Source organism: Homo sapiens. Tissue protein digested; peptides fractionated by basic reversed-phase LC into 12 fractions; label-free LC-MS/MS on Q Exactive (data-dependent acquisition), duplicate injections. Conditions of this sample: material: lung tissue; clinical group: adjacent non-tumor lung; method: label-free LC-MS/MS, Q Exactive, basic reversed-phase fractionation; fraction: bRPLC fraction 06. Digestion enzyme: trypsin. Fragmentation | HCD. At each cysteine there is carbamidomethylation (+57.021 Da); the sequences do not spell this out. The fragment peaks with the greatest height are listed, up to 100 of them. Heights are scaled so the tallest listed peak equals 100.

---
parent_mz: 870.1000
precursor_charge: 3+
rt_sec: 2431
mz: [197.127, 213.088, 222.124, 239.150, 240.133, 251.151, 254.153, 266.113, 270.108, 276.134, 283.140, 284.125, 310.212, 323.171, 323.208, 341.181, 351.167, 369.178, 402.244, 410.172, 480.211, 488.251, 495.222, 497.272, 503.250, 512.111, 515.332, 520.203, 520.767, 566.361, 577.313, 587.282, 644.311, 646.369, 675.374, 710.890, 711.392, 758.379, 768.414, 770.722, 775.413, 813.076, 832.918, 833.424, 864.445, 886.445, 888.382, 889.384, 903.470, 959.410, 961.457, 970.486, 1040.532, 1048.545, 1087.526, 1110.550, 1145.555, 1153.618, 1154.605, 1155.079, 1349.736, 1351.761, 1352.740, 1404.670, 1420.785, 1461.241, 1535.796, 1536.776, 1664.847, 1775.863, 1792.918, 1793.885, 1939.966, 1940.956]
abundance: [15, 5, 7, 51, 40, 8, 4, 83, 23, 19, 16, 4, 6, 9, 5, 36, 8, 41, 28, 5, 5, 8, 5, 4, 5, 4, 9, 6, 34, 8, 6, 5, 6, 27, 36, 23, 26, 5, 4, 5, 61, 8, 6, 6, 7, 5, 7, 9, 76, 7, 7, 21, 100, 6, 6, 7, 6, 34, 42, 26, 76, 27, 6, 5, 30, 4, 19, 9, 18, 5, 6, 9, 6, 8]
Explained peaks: 402.244: y4, 515.332: y5 +I, 646.369: y6 +M, 775.413: y7 +E, 903.470: y8 +Q, 1040.532: y9 +H, 520.767: y9++, 1153.618: y10 +I, 577.313: y10++, 1349.736: y12 +PV, 675.374: y12++, 1420.785: y13 +A, 710.890: y13++, 1535.796: y14 +D, 768.414: y14++, 1664.847: y15 +E, 832.918: y15++, 1792.918: y16 +Q, 1939.966: y17 +F, 970.486: y17++, 1048.545: y19++ +GV, 758.379: y7-NH3, 886.445: y8-NH3, 1775.863: y16-NH3, 1145.555: y21-H2O++, 283.140: b2-H2O, 284.125: b2-NH3, 495.222: b4-H2O, 197.127: int. PV, 213.088: int. PD, 251.151: int. IH, 270.108: int. PDG, 276.134: int. FQ, 310.212: int. PVI, 341.181: int. KPD, 369.178: int. PDGV, 520.203: int. FQED, 711.392: y13++ isotope, 833.424: y15++ isotope, 1940.956: y17 isotope
Candidate: (carb)-Q(deam)KPDGVFQEDAPVIHQEMIGGLR
Match probability: 98%
Elemental formula: C113H178N32O37S; Monoisotopic mass: 2607.2751 Da; Error: +1.2 ppm; Share of listed intensity explained: 66%; Precursor neutral mass: 2607.278 Da; Order not fixed by the main ion series: Q1-D4, G5-V6, P12-V13, G20-R23